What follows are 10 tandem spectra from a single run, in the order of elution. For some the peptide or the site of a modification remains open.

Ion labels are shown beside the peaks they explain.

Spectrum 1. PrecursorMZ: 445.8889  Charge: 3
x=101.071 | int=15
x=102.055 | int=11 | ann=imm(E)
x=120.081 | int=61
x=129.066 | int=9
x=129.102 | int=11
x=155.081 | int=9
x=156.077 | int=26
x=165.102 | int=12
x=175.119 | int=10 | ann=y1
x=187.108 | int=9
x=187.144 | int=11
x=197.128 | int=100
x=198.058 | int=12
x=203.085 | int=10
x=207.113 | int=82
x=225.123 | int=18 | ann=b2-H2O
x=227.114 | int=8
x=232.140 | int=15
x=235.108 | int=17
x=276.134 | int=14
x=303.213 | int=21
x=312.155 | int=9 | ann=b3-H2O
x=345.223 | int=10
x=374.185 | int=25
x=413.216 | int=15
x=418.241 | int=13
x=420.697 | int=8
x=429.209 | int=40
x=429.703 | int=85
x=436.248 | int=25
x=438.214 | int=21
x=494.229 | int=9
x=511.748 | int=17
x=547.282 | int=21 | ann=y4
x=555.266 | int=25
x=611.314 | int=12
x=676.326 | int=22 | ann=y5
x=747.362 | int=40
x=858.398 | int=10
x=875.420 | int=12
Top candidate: IESTEVEKEDR with an M+1 precursor
Reliability: tentative

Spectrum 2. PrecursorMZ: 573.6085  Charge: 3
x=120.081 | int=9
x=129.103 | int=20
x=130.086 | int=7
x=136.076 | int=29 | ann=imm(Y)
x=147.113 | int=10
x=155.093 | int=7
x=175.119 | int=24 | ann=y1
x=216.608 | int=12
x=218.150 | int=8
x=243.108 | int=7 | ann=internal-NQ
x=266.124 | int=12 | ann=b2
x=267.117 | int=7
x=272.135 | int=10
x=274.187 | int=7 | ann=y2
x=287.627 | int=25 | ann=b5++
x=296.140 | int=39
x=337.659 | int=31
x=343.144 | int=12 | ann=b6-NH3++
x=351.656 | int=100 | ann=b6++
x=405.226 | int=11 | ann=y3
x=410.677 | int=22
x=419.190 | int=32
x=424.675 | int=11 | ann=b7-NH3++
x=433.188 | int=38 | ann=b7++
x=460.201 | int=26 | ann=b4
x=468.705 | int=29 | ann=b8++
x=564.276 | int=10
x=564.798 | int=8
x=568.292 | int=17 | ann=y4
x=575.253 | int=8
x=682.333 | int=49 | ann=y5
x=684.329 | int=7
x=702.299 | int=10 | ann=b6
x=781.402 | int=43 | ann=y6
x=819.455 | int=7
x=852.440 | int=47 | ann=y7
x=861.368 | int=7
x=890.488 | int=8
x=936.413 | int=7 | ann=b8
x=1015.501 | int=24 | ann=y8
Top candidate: HQGHNQYAVNYMVR with an M+2 precursor
Reliability: firm
Monoisotopic mass: 1715.7951 Da; Intensity explained: 66%; Bond coverage: 11 of 13; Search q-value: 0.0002; Taxon: Psylliodes chrysocephalus; Residues whose order the peaks leave open: H1-Q2, G3-H4

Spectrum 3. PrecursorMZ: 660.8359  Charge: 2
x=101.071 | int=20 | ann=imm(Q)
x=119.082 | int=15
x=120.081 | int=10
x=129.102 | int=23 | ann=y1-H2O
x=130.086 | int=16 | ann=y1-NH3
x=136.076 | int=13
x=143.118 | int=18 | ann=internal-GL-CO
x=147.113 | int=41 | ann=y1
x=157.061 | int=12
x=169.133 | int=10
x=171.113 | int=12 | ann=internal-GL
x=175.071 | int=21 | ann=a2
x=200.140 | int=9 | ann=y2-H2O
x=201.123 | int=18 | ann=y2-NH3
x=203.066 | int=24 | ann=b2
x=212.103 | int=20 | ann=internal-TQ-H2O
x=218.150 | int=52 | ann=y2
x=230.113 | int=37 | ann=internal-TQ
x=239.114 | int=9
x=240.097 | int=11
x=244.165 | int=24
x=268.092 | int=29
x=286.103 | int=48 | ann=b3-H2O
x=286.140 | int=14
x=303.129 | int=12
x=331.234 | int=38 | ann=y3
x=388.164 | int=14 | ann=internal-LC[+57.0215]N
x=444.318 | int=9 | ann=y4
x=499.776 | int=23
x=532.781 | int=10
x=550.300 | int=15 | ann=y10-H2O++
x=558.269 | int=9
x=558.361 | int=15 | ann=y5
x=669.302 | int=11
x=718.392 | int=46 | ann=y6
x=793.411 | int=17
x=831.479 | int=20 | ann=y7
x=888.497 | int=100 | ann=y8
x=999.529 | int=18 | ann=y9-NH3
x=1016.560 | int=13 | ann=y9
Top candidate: DSTQGLC[+57.0215]NILAK with an M+1 precursor
Reliability: firm
Monoisotopic mass: 1318.6551 Da; Intensity explained: 74%; Bond coverage: 10 of 11; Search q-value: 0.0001; Taxon: Psylliodes chrysocephalus; Residues whose order the peaks leave open: D1-S2

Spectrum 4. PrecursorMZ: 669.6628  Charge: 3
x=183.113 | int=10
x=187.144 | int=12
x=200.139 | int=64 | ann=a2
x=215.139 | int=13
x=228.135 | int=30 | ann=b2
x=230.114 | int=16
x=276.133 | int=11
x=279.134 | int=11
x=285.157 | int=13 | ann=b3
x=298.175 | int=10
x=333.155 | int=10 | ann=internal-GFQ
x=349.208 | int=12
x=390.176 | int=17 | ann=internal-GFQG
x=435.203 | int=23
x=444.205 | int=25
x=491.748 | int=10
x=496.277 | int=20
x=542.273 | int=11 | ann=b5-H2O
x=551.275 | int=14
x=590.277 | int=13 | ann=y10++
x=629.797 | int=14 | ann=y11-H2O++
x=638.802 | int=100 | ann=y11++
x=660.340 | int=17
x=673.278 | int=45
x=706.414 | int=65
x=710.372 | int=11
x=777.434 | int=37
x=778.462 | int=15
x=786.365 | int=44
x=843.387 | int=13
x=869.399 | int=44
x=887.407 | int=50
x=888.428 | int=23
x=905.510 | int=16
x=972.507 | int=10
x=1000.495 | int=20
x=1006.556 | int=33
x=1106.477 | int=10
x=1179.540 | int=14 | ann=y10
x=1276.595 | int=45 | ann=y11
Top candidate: NIGFQGIPPSAFYNESHK with an M+1 precursor
Reliability: tentative

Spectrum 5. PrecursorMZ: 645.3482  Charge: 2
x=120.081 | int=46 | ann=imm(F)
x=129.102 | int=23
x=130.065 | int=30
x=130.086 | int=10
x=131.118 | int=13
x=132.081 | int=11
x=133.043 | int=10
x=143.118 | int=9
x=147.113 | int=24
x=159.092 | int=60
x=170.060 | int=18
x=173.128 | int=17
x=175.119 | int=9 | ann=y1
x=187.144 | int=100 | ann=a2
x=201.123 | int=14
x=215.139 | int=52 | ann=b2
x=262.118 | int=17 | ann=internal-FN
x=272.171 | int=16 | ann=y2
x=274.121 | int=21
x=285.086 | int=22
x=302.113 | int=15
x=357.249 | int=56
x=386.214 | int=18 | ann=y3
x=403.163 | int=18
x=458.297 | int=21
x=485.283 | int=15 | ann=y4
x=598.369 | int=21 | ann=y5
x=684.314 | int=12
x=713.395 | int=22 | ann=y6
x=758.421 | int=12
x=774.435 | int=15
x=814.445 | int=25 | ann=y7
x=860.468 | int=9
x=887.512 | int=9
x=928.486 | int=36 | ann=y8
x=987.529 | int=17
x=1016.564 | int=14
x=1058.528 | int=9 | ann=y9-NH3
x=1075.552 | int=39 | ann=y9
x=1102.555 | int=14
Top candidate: TLFNTDLVNPR
Reliability: firm
Monoisotopic mass: 1288.6776 Da; Intensity explained: 46%; Bond coverage: 9 of 10; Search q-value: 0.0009; Taxon: Psylliodes chrysocephalus; Residues whose order the peaks leave open: T1-L2

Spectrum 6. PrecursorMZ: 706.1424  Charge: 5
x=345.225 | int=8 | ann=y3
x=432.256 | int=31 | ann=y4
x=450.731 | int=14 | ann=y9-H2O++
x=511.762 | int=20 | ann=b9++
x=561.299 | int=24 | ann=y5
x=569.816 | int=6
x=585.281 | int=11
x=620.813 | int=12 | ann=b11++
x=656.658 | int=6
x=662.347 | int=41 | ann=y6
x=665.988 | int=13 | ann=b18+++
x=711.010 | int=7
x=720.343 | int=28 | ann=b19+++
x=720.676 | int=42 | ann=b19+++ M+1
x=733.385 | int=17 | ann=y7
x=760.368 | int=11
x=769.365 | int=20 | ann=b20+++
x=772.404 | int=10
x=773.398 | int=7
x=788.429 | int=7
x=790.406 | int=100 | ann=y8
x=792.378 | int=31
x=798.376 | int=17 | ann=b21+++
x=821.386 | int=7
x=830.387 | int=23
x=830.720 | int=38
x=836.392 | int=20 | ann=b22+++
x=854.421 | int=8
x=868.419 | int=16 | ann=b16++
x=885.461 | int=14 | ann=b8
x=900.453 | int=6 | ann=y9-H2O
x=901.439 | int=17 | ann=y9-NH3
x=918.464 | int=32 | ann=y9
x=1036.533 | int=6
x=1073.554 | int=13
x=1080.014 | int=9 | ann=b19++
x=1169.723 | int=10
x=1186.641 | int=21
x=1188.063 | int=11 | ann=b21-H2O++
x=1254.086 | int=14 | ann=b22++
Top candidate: NVDGRPFVHFAGEATHPYYFSNVQGATESGLR with an M+3 precursor
Reliability: good
Monoisotopic mass: 3522.6705 Da; Intensity explained: 70%; Bond coverage: 16 of 31; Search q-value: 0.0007; Taxon: Psylliodes chrysocephalus; Residues whose order the peaks leave open: N1-V8, F10-A11, G12-H16, P17-Y18, G30-R32

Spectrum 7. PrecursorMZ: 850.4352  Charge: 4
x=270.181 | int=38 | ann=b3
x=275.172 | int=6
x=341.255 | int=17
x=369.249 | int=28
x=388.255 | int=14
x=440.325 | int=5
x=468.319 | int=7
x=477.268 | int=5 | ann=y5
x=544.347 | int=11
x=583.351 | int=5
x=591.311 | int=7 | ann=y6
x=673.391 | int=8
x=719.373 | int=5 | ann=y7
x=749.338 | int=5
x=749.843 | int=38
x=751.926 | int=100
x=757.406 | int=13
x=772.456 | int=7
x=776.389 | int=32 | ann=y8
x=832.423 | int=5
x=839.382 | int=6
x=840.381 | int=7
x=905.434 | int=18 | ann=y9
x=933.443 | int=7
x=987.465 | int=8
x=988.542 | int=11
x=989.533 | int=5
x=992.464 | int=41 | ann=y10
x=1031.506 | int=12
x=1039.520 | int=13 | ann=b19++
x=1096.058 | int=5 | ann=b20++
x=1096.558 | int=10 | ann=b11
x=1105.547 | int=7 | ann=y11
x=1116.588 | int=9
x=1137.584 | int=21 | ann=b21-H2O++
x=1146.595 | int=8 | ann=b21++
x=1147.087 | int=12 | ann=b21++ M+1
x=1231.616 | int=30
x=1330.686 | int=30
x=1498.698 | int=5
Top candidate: VIGLNGNIGEERPHEIFSDLTISEGQNSGSVK with an M+2 precursor
Reliability: good
Monoisotopic mass: 3395.6957 Da; Intensity explained: 36%; Bond coverage: 11 of 31; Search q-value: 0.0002; Taxon: Psylliodes chrysocephalus; Residues whose order the peaks leave open: V1-G3, L4-E11, R12-D19, S28-K32

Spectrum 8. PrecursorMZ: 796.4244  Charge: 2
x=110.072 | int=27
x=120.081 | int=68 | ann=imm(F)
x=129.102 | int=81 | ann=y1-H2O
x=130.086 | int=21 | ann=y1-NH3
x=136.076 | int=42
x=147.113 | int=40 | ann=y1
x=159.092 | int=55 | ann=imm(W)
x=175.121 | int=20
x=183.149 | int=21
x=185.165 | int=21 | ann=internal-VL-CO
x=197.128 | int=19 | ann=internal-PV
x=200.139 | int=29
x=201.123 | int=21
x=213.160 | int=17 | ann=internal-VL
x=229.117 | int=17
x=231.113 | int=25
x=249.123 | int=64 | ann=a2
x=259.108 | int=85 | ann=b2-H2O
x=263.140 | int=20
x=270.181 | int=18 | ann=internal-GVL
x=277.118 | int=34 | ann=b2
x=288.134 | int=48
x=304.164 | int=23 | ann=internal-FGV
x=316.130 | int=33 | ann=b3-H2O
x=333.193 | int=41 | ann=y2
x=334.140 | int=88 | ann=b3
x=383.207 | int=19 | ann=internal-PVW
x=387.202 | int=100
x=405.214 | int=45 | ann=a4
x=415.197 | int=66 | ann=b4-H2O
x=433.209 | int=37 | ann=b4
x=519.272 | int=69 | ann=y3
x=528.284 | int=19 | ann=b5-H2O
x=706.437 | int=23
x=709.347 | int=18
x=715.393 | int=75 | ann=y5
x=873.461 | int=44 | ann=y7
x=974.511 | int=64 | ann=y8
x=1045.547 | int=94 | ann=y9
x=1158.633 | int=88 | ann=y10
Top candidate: EFGVLATGTPVWWK with an M+1 precursor
Reliability: firm
Monoisotopic mass: 1589.8242 Da; Intensity explained: 76%; Bond coverage: 10 of 13; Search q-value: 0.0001; Taxon: Psylliodes chrysocephalus; Residues whose order the peaks leave open: E1-F2, G8-T9, P10-V11

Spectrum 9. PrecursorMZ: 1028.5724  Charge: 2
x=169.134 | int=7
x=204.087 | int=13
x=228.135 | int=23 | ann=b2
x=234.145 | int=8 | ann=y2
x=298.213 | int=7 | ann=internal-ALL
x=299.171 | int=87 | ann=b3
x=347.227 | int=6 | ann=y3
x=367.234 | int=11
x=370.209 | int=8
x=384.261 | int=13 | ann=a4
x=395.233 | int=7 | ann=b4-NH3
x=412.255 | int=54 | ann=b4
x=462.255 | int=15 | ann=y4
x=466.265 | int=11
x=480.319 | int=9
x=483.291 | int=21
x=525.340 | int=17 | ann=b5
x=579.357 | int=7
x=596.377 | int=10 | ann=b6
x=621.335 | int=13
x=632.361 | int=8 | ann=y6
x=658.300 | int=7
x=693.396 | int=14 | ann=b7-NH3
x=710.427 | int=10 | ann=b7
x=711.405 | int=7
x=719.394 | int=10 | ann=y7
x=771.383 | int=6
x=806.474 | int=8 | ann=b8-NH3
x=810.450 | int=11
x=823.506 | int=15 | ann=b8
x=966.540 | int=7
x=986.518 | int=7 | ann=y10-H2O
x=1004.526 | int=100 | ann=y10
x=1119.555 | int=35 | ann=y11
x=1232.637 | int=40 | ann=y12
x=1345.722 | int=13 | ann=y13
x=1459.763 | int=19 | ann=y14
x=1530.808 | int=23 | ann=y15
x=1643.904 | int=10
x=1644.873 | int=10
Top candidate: INALLANLLDPSTSGIDLSK with an M+1 precursor
Reliability: firm
Monoisotopic mass: 2054.1259 Da; Intensity explained: 78%; Bond coverage: 14 of 19; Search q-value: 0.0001; Taxon: Psylliodes chrysocephalus; Residues whose order the peaks leave open: I1-N2, P11-T13, G15-I16, S19-K20

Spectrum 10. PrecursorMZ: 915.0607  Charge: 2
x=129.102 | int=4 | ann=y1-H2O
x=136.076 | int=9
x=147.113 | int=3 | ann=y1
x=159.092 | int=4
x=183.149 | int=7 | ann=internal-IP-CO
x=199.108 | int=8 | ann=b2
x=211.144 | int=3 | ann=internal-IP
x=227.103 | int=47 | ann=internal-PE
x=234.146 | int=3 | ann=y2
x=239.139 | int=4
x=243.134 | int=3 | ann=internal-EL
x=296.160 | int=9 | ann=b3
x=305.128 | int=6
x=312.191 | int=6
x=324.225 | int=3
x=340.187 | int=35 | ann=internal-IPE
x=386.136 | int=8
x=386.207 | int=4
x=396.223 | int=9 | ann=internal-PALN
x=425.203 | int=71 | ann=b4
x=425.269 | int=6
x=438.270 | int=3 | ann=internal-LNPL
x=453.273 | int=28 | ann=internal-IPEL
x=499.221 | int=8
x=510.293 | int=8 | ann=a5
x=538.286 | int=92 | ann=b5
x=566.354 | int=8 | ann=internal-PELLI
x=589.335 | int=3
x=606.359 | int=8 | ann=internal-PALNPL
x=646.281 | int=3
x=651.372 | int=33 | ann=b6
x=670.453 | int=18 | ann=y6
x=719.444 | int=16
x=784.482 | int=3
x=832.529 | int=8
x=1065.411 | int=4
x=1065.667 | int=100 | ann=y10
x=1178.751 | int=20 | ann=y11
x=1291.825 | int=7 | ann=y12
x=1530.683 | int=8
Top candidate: [+27.9949]-GIPELLIPALNPLILSK
Reliability: good
Monoisotopic mass: 1828.1074 Da; Intensity explained: 84%; Bond coverage: 9 of 16; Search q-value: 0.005; Taxon: Psylliodes chrysocephalus; Residues whose order the peaks leave open: G1-I2, P8-N11, P12-L15

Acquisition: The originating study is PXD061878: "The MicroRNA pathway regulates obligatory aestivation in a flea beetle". Origin (species): Psylliodes chrysocephalus. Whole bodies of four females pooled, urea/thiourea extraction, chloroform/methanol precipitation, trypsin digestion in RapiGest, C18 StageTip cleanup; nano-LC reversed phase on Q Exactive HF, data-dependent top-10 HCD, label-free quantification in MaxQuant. Sample conditions: material: whole body, adult females (pool of 4). Protease: trypsin. Tandem mass spectra were obtained by HCD.